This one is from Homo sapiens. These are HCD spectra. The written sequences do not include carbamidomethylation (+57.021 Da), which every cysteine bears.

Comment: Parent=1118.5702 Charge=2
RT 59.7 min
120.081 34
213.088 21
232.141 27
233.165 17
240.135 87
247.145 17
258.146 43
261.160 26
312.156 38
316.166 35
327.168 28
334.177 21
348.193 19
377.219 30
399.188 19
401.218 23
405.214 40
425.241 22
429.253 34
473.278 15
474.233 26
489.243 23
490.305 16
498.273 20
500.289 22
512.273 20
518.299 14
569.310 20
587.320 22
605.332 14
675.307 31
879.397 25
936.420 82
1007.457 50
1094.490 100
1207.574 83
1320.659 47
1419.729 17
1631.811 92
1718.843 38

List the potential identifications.
ASVFLSPDVILSAGGFGEQEGR
P(correct): 99%
Next best: none

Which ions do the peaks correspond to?
y2+ +GR 232.141; y4+ +QE 489.243; y6+ +GE 675.307; y8+ +GF 879.397; y9+ +G 936.420; y10+ +A 1007.457; y11+ +S 1094.490; y12+ +L 1207.574; y13+ +I 1320.659; y14+ +V 1419.729; y16+ +PD 1631.811; y17+ +S 1718.843; b3+ +ASV 258.146; b4+ +F 405.214; b5+ +L 518.299; b6+ +S 605.332; b3-H2O+ 240.135; b5-H2O+ 500.289; b6-H2O+ 587.320; a4+ 377.219; a5+ 490.305; PD internal 213.088; FL-CO internal 233.165; VF internal 247.145; FL internal 261.160; PDV internal 312.156; SVF-H2O internal 316.166; SVF internal 334.177; FLS internal 348.193; SPDV internal 399.188; PDVI internal 425.241; immonium F 120.081